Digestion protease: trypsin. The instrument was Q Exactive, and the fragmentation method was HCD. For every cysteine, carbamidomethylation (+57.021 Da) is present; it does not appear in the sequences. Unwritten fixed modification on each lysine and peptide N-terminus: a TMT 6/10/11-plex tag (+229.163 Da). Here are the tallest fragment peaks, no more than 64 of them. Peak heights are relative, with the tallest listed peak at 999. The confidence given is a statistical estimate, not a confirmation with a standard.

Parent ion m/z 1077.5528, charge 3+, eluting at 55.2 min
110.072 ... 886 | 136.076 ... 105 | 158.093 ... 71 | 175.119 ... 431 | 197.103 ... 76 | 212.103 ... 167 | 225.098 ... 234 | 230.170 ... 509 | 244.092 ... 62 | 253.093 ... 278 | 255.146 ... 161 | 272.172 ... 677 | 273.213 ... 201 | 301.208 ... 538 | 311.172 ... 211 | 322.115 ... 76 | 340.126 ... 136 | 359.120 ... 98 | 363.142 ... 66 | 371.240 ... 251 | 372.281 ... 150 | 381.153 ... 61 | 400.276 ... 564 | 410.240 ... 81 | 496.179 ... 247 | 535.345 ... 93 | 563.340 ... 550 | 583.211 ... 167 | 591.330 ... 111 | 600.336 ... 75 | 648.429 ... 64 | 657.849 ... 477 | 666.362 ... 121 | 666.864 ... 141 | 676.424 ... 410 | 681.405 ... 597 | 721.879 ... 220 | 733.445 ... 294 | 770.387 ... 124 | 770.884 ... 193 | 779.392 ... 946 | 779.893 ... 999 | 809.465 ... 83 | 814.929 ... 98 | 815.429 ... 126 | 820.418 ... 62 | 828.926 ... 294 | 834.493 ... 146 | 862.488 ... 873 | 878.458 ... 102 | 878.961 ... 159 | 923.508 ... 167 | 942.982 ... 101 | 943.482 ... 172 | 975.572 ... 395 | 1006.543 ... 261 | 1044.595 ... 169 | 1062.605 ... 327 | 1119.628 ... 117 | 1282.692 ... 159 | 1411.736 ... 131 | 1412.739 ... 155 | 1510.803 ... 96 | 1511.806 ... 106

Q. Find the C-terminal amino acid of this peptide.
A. Arginine, symbol R.

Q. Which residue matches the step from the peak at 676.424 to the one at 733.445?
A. For a gap of 57.021, the match is glycine (G), with residue mass 57.021.

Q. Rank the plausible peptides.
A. AVYLGELSHDQDVVEYIM[+15.9949]NQPNVVPR [confident, 99%]

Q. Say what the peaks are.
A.
y1 +R: 175.119
y2 +P: 272.172
y3 +V: 371.240
y6 +PNV: 681.405
y7 +Q: 809.465
y8 +N: 923.508
b1 +A: 301.208
b2 +V: 400.276
b3 +Y: 563.340
b4 +L: 676.424
b5 +G: 733.445
b6 +E: 862.488
b7 +L: 975.572
b8 +S: 1062.605
b9++ +H: 600.336
b10++ +D: 657.849
b11++ +Q: 721.879
b12++ +D: 779.392
b13++ +V: 828.926
b14++ +V: 878.458
b15++ +E: 942.982
y1-NH3: 158.093
y2-NH3: 255.146
y9-CH4SO: 1006.543
y10-CH4SO: 1119.628
y11-CH4SO: 1282.692
y12-CH4SO: 1411.736
y13-CH4SO: 1510.803
b8-H2O: 1044.595
b9-H2O++: 591.330
b12-H2O++: 770.387
b12-NH3++: 770.884
b13-NH3++: 820.418
a1: 273.213
a2: 372.281
a3: 535.345
a4: 648.429
a6: 834.493
internal SH-CO: 197.103
internal PN: 212.103
internal SH: 225.098
internal DQ: 244.092
internal HD: 253.093
internal PNV: 311.172
internal SHD-H2O: 322.115
internal SHD: 340.126
internal DQD: 359.120
internal HDQ: 381.153
internal PNVV: 410.240
internal HDQD: 496.179
immonium H: 110.072
immonium Y: 136.076
tag ion: 230.170
b12++ 13C: 779.893
b14++ 13C: 878.961
b15++ 13C: 943.482
y12-CH4SO 13C: 1412.739
y13-CH4SO 13C: 1511.806